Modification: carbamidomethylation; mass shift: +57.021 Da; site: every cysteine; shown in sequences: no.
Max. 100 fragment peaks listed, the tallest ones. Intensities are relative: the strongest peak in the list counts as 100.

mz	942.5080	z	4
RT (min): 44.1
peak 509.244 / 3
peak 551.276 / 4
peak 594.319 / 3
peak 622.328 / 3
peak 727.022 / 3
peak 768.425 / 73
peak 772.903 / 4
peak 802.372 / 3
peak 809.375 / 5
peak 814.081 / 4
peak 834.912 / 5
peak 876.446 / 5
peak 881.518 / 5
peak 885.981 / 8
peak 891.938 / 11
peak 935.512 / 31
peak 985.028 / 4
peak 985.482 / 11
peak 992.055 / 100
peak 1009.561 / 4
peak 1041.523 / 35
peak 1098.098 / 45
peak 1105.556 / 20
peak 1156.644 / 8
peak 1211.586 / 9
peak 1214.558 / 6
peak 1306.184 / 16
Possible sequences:
1) LLVPDHIPRPPYVESGVLPDISSEFQIPGPEGIAK	60%
2) none of these	40%
Observed mass: 3766.003 Da
Marked peaks: 768.425 = y8 | 881.518 = y9 | 885.981 = b16++ | 935.512 = b17++ | 992.055 = b18++ | 1009.561 = y10 | 1098.098 = b20++ | 1156.644 = y11 | 1306.184 = b24++

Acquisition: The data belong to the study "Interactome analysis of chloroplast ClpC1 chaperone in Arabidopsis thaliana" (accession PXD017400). The sample comes from Arabidopsis thaliana. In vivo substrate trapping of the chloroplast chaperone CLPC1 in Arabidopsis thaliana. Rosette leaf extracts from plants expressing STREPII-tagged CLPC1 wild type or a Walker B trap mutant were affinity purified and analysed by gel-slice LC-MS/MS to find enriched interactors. Sample conditions: material: rosette leaf, StrepTactin affinity eluate. Digested with trypsin. Note that the instrument was Q Exactive.